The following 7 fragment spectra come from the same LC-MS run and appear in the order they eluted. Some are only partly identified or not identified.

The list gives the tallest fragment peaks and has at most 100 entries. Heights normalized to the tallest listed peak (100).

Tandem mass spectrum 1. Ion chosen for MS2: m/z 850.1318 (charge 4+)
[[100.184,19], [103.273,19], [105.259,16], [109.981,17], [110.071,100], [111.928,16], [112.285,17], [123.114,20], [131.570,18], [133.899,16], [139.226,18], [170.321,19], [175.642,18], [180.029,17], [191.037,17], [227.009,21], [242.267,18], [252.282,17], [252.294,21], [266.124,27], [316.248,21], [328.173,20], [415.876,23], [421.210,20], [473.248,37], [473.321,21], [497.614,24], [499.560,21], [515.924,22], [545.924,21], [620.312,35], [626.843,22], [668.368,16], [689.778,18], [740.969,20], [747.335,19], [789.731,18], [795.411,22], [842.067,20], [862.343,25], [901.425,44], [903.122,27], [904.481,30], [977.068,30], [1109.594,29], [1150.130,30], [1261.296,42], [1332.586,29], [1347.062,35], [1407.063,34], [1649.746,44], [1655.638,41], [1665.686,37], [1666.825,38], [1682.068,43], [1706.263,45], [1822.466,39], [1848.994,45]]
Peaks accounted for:
473.248: y(4)+
620.312: y(5)+
901.425: y(8)+
1665.686: y(15)+
795.411: b(5)+
110.071: H immonium
Potential peptides:
- [+229.1629]-HSHGFHVHQYGDTSN[+0.9840]SC[+57.0215]DSLGSHFNPSR	doubtful, 35%
- [+229.1629]-HSHGFHVHQ[+0.9840]YGDTSNSC[+57.0215]DSLGSHFNPSR	doubtful, 15%
- [+229.1629]-HSHGFHVHQYGDTSNSC[+57.0215]DSLGSHFNPSR picked at isotope +1	doubtful, 5%
The 1 Da shift has two readings: isotope or deamidation.

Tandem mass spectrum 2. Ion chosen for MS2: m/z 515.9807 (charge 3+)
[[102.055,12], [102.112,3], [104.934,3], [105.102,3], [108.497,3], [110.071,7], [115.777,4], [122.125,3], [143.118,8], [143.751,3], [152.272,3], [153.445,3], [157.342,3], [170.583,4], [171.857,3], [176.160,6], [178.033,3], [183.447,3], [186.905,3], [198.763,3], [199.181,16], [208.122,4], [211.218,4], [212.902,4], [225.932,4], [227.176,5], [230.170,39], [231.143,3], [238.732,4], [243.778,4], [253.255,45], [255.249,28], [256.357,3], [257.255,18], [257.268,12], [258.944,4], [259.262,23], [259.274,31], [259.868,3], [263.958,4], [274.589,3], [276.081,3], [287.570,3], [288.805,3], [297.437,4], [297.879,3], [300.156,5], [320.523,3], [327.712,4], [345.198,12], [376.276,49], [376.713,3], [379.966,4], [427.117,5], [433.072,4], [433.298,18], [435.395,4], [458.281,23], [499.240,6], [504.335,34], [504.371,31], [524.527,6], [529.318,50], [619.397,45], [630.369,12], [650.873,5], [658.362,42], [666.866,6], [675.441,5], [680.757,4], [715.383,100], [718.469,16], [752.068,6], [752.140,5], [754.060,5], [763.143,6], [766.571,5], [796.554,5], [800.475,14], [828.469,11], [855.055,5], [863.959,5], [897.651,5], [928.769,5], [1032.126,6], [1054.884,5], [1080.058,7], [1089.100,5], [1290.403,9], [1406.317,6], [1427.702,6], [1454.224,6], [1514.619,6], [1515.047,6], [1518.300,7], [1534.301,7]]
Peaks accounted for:
376.276: y(1)+
345.198: b(1)+
458.281: b(2)+
529.318: b(3)+
658.362: b(4)+
630.369: a(4)+
102.055: E immonium
230.170: intact tag
Potential peptides:
- [+229.1629]-DLAEQNRLK[+229.1629] picked at isotope +1	fairly confident, 95%
Monoisotopic mass: 1543.9088 Da; Intensity explained: 24%

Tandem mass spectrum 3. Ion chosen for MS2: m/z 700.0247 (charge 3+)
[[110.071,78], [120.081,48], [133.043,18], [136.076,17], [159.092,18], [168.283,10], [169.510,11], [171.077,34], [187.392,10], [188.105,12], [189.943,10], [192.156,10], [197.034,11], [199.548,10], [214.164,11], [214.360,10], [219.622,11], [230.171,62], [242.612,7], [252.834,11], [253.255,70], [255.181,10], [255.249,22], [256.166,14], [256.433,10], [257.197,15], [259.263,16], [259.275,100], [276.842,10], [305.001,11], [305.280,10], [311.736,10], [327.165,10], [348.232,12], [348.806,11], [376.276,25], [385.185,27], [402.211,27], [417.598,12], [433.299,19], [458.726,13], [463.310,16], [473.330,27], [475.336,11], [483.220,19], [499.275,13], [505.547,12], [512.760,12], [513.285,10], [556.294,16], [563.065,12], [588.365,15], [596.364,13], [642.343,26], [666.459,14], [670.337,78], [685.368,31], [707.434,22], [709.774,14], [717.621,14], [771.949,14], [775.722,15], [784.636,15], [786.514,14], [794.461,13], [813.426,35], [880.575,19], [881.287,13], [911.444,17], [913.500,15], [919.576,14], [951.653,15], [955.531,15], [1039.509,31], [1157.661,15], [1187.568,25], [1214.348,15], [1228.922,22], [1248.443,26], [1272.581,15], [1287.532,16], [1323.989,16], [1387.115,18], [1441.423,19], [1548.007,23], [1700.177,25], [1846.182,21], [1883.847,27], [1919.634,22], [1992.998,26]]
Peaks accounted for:
402.211: y(4)+
685.368: y(7)+
813.426: y(9)+
499.275: b(3)+
556.294: b(4)+
670.337: b(5)+
911.444: b(8)+
1039.509: b(10)+
385.185: y(4)-NH3+
642.343: a(5)+
120.081: F immonium
230.171: intact tag
Potential peptides:
- [+229.1629]-GPDGNP[+15.9949]GAAGFVGAP[+15.9949]GIP[+15.9949]GGR	tentative, 40%

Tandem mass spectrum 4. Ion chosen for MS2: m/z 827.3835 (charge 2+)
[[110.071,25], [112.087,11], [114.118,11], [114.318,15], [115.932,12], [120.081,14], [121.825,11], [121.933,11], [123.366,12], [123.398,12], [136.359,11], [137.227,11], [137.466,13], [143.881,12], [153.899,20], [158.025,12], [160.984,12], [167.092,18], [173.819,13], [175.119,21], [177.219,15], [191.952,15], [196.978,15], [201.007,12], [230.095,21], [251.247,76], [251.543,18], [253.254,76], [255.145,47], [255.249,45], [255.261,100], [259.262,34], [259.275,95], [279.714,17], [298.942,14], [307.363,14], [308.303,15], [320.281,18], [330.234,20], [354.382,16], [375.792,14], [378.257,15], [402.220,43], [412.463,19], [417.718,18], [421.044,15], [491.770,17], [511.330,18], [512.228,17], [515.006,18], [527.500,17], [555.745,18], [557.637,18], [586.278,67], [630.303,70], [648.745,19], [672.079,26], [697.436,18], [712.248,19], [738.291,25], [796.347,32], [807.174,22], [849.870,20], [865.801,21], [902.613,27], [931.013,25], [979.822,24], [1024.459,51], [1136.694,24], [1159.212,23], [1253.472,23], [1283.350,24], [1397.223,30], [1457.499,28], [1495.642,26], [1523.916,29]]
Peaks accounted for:
175.119: y(1)+
630.303: y(5)+
402.220: b(2)+
796.347: b(5)+
1024.459: b(7)+
255.145: y(2)-NH3+
512.228: y(4)-NH3+
112.087: R-NH3 immonium
120.081: F immonium
Potential peptides:
- [+229.1629]-GDFSC[+57.0215]IDTPC[+57.0215]PR	tentative, 60%

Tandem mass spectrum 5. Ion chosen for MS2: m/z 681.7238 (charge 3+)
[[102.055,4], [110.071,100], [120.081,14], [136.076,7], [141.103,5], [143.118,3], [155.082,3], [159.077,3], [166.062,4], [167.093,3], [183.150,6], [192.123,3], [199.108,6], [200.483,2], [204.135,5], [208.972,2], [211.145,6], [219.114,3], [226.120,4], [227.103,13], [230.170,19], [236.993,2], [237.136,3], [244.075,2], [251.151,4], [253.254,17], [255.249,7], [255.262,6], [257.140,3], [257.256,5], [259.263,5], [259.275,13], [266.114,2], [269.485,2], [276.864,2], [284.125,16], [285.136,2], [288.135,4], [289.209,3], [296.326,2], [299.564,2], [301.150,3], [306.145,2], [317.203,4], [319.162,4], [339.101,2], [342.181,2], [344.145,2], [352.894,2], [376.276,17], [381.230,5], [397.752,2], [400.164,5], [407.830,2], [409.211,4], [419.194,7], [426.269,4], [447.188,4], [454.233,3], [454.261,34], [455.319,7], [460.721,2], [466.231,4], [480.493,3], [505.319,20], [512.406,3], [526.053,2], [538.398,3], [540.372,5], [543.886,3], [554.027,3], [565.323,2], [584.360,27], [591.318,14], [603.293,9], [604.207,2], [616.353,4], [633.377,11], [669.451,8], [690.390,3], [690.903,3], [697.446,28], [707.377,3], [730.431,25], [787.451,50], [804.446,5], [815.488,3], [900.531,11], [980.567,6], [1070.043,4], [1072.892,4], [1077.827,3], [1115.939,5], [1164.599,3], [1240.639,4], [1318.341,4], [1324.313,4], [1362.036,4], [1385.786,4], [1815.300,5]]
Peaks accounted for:
376.276: y(1)+
505.319: y(2)+
633.377: y(3)+
730.431: y(4)+
787.451: y(5)+
900.531: y(6)+
455.319: b(2)+
584.360: b(3)+
697.446: b(4)+
397.752: b(5)++
980.567: b(7)+
616.353: y(3)-NH3+
669.451: a(4)+
266.114: internal-PEG-H2O
284.125: internal-PEG
447.188: internal-PEGY
102.055: E immonium
136.076: Y immonium
230.170: intact tag
Potential peptides:
- K[+229.1629]PELPEGYLGPQEK[+229.1629]	confident, 99%
Monoisotopic mass: 2042.1454 Da; Intensity explained: 37%

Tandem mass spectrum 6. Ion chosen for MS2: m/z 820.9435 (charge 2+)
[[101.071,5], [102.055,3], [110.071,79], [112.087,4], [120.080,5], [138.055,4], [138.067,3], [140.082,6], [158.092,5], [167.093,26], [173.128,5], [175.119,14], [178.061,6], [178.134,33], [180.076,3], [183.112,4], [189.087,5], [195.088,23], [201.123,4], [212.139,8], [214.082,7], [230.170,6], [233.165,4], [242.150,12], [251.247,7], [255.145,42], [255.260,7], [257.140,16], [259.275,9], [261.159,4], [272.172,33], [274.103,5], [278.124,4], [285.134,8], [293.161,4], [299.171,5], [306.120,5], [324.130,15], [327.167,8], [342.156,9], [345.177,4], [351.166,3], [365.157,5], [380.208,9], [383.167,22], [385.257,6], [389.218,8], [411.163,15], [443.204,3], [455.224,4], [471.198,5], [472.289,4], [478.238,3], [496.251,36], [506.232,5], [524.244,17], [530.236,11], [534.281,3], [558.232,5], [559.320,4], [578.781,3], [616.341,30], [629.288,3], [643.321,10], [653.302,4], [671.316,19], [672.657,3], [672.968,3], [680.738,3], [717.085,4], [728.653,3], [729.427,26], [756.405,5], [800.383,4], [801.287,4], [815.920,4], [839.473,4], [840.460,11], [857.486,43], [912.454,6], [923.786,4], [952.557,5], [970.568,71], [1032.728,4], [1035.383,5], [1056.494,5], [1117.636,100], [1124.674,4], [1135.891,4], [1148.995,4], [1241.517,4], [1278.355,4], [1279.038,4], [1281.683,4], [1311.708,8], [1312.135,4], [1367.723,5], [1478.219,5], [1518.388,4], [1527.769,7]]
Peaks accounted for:
175.119: y(1)+
272.172: y(2)+
385.257: y(3)+
472.289: y(4)+
559.320: y(5)+
616.341: y(6)+
729.427: y(7)+
857.486: y(8)+
970.568: y(9)+
1117.636: y(10)+
1311.708: y(12)+
201.123: b(2)+
524.244: b(5)+
671.316: b(6)+
912.454: b(8)+
158.092: y(1)-NH3+
255.145: y(2)-NH3+
839.473: y(8)-H2O+
840.460: y(8)-NH3+
952.557: y(9)-H2O+
183.112: b(2)-H2O+
506.232: b(5)-H2O+
653.302: b(6)-H2O+
173.128: a(2)+
496.251: a(5)+
643.321: a(6)+
167.093: internal-GH-CO
195.088: internal-GH
233.165: internal-FL-CO
242.150: internal-LQ
257.140: internal-HF-CO
261.159: internal-FL
274.103: internal-SEG
285.134: internal-HF
299.171: internal-QIG
306.120: internal-EGH-H2O
324.130: internal-EGH
342.156: internal-GHF
345.177: internal-IGSS
389.218: internal-FLQ
411.163: internal-SEGH
471.198: internal-EGHF
101.071: Q immonium
102.055: E immonium
110.071: H immonium
112.087: R-NH3 immonium
120.080: F immonium
Potential peptides:
- ISEGHFLQIGSSIPR	confident, 99%
Monoisotopic mass: 1639.8682 Da; Intensity explained: 72%

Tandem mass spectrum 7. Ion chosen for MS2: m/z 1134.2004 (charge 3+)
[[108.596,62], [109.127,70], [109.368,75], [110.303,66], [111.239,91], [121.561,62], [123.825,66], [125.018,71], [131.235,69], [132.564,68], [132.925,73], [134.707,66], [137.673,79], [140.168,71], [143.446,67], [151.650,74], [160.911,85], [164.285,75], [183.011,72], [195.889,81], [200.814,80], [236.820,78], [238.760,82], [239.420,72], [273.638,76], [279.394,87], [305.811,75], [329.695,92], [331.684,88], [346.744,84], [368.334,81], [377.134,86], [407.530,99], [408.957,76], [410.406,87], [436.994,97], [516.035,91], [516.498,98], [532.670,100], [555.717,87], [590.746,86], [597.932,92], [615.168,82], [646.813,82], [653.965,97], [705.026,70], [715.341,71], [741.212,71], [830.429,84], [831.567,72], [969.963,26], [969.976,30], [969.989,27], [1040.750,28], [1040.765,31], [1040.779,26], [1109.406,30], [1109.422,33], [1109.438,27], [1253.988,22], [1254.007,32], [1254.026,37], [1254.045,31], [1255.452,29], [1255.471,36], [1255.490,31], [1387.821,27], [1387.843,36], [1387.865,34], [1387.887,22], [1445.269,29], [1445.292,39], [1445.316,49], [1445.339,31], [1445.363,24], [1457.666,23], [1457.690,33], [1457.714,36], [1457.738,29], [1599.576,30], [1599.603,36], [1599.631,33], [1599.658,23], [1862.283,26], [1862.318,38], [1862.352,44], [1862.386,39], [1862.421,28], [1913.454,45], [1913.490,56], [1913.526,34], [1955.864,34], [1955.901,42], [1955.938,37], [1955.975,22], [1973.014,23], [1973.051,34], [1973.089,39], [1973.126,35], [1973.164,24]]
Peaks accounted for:
331.684: y(6)++
Potential peptides:
- [+229.1629]-FSPTNEVTIMEGQNC[+57.0215]DLC[+57.0215]EVPSSEGTIR picked at isotope +1	tentative, 55%

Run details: The origin of the sample is Mytilus galloprovincialis. The peptides result from digestion with trypsin. The experiment used LTQ Orbitrap Elite as its mass spectrometer.